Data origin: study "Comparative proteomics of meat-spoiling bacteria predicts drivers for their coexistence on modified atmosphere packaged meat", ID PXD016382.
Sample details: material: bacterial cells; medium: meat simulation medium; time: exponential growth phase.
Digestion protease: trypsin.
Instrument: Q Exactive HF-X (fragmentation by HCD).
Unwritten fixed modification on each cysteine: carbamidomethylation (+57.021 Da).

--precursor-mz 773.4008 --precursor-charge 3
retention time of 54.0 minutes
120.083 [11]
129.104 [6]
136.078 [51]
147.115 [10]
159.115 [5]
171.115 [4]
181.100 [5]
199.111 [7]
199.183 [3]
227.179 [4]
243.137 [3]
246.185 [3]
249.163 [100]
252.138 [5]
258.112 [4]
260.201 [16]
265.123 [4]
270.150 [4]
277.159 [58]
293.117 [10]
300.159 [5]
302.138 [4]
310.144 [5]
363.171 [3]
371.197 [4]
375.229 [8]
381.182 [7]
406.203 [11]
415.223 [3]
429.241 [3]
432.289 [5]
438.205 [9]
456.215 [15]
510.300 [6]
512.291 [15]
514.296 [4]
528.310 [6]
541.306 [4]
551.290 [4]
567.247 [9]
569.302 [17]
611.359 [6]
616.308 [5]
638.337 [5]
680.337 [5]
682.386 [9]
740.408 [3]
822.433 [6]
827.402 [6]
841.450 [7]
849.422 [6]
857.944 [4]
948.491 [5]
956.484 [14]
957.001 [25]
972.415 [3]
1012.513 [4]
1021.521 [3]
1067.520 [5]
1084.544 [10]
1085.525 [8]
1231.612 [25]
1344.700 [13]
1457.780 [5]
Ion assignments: 249.163 = a2 | 277.159 = b2 | 136.078 = immonium Y | 957.001 = y17(2+) | 1231.612 = y10 | 569.302 = int(PTAGEI) | 260.201 = y2 | 456.215 = int(PTAGE) | 512.291 = y4 | 956.484 = y8 | 1344.700 = y11 | 406.203 = b3 | 120.083 = immonium F | 1084.544 = y9 | 293.117 = int(YE) | 147.115 = y1 | 375.229 = y3 | 841.450 = y7 | 199.111 = int(PT) | 611.359 = y5 | 822.433 = y14(2+) | 129.104 = y1-18 | 300.159 = int(GEI) | 638.337 = y17(3+) | 1457.780 = y12 | 948.491 = y17-17(2+) | 252.138 = int(PTA-18) | 616.308 = y10(2+) | 1067.520 = y9-17 | 181.100 = int(PT-18) | 857.944 = y15(2+) | 371.197 = int(AGEI) | 258.112 = int(AGE) | 1012.513 = y18-18(2+) | 265.123 = int(YE-28) | 227.179 = int(II) | 171.115 = int(PT-28) | 270.150 = int(PTA) | 199.183 = int(II-28) | 1021.521 = y18(2+) | 740.408 = y6 | 243.137 = int(EI)
Putative IDs:
1) LYEPTAGEIIFQDTEVHDIK: 99%
Modifications: none
Molecular formula: C105H160N24O35
Calculated monoisotopic mass: 2317.1478 Da
Precursor mass error: +14.1 ppm
Matched intensity: 82%
Backbone bonds with an ion: 16 of 19
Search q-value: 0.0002
Order taken from the database: L1-Y2, P4-T5, G7-E8